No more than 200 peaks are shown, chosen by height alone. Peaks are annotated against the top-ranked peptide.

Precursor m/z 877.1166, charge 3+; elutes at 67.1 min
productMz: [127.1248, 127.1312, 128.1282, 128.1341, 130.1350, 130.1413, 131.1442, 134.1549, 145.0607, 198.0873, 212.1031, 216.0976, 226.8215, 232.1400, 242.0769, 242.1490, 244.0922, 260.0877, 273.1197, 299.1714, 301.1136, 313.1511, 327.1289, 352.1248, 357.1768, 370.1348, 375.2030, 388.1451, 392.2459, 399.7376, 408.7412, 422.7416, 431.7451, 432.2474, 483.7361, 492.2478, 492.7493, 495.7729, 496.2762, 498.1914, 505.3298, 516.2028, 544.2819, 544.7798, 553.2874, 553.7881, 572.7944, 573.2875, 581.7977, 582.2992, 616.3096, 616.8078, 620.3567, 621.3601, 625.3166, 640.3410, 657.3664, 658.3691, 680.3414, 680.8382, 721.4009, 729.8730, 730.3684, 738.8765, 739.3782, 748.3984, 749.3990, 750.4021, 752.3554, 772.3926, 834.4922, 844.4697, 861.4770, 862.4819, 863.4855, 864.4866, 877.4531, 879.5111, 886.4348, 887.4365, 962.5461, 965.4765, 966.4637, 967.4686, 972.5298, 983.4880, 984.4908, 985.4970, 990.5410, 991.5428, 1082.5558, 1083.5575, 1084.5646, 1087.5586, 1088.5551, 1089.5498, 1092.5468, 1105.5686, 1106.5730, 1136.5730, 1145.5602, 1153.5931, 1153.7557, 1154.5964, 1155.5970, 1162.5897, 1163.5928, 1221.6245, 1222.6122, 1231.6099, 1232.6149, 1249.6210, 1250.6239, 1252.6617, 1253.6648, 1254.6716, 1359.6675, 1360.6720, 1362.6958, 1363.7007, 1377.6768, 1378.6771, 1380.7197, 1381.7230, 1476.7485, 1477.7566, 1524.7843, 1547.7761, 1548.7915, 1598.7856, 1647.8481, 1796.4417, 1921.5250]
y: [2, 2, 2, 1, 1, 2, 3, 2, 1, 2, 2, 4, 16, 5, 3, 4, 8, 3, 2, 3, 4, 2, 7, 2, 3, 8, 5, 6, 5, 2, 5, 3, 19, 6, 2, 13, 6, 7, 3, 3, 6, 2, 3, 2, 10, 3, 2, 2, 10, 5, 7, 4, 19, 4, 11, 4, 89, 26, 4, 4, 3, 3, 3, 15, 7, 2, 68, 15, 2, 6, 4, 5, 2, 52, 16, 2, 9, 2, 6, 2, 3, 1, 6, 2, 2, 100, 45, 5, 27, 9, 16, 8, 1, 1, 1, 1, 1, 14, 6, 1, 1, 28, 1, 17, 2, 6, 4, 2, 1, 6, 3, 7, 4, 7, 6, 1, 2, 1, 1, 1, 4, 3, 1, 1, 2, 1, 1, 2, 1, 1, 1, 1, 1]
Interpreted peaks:
y2 +GR 232.1400
y6 657.3664
y7 +D 772.3926
y8 +N 886.4348
y9 +P 983.4880
y9++ 492.2478
y10 +V 1082.5558
y11 +A 1153.5931
y12 +V 1252.6617
y13 +Q 1380.7197
y15 +GS 1524.7843
b1 +(+304.21)-S 392.2459
b2 +L 505.3298
b3 +D 620.3567
b4 +E 749.3990
b5 +L 862.4819
b6 +Q 990.5410
b7 +D 1105.5686
b8 +G 1162.5897
b9 +S 1249.6210
b10 +Q 1377.6768
b11 +V 1476.7485
b12 +A 1547.7761
y6-NH3 640.3410
y9-H2O 965.4765
y9-NH3 966.4637
y9-NH3++ 483.7361
y11-NH3 1136.5730
y13-NH3 1363.7007
b5-H2O 844.4697
b6-H2O 972.5298
b7-H2O 1087.5586
b8-NH3 1145.5602
b9-H2O 1231.6099
b10-H2O 1359.6675
a4 721.4009
a5 834.4922
a6 962.5461
a9 1221.6245
internal GS 145.0607
internal SQ-H2O 198.0873
internal PN 212.1031
internal SQ 216.0976
internal DGS-H2O 242.0769
internal LQ 242.1490
internal QD 244.0922
internal DGS 260.0877
internal GSQ 273.1197
internal QVA 299.1714
internal QDG 301.1136
internal PTN 313.1511
internal PND 327.1289
internal LQD 357.1768
internal QDGS 388.1451
reporter 127.1248
reporter 127.1312
reporter 128.1282
reporter 128.1341
reporter 130.1350
reporter 130.1413
reporter 131.1442
reporter 134.1549
y9++ isotope 492.7493
b3 isotope 621.3601
y6 isotope 658.3691
b4 isotope 750.4021
b5 isotope 863.4855
b5 2nd isotope 864.4866
y8 isotope 887.4365
y9-NH3 isotope 967.4686
y9 isotope 984.4908
y9 2nd isotope 985.4970
b6 isotope 991.5428
y10 isotope 1083.5575
y10 2nd isotope 1084.5646
b7-H2O isotope 1088.5551
b7-H2O 2nd isotope 1089.5498
b7 isotope 1106.5730
y11 isotope 1154.5964
y11 2nd isotope 1155.5970
b8 isotope 1163.5928
b9-H2O isotope 1232.6149
b9 isotope 1250.6239
y12 isotope 1253.6648
y12 2nd isotope 1254.6716
b10-H2O isotope 1360.6720
b10 isotope 1378.6771
y13 isotope 1381.7230
b11 isotope 1477.7566
b12 isotope 1548.7915
Plausible peptides:
1. (+304.21)-SLDELQDGSQVAVPNDPTNLGR (prob. 0.99)
PTMs: a TMTpro tag on the N-terminus; Formula: C104[13C]7H182N30[15N]2O41; Calculated mass: 2628.3316 Da; Explained intensity: 80%; Bonds covered: 17 of 21; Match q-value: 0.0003; Order not shown by the fragments: P17-L20, G21-R22

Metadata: Peptides were produced with trypsin as the protease. Data acquired on Orbitrap Fusion Lumos.